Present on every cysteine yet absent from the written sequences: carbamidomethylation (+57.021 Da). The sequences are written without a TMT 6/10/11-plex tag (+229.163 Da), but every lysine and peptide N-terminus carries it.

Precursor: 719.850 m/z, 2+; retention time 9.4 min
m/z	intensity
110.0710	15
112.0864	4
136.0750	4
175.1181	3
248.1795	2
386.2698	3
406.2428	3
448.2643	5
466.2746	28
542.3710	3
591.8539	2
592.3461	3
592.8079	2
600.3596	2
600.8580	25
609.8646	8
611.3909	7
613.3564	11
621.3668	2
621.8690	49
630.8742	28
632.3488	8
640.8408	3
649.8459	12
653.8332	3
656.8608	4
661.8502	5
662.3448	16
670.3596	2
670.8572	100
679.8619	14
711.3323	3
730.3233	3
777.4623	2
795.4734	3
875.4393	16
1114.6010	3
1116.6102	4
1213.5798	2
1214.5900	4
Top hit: RRS(ph)PS(ph)PPPR
Probability: 0.99
Alternatives: none
Molecular formula: C52[13C]4H98N19[15N]O20P2
Calculated mass: 1437.6846 Da
Matched intensity: 44%
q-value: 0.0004
Source protein: Serine/arginine repetitive matrix protein 1 (srrm1, E7F1X7)
Species: Danio rerio
Measured neutral mass: 1437.685 Da
Order not fixed by the main ion series: P4-S5
Ions assigned:
175.1181: y1
466.2746: y4
730.3233: y6
386.2698: b1
542.3710: b2
448.2643: y4-H2O
632.3488: y6-H3PO4
611.3909: b3-H3PO4
875.4393: b5-H3PO4
670.8572: precursor-H3PO4 2+
711.3323: precursor-NH3 2+
112.0864: imm. R-NH3

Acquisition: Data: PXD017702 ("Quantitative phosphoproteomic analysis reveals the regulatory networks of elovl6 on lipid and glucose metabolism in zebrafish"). The material is from Danio rerio. The study asks how loss of the fatty acid elongase elovl6 rewires lipid and glucose metabolism in zebrafish liver. Livers of wild-type and elovl6 knockout fish (three fish pooled per sample, three samples per genotype) were analysed by transcriptomics, TMT proteomics and TMT phosphoproteomics. These runs are high-pH fractions of one TMT-labelled, phosphopeptide-enriched pool holding both genotypes. Sample details: material: liver; extract: IMAC phosphopeptide enrichment; tmt mix: wild type and elovl6 knockout livers. The sample was digested using trypsin. The peptide ions were fragmented by HCD; the mass spectrometer was Q Exactive Plus.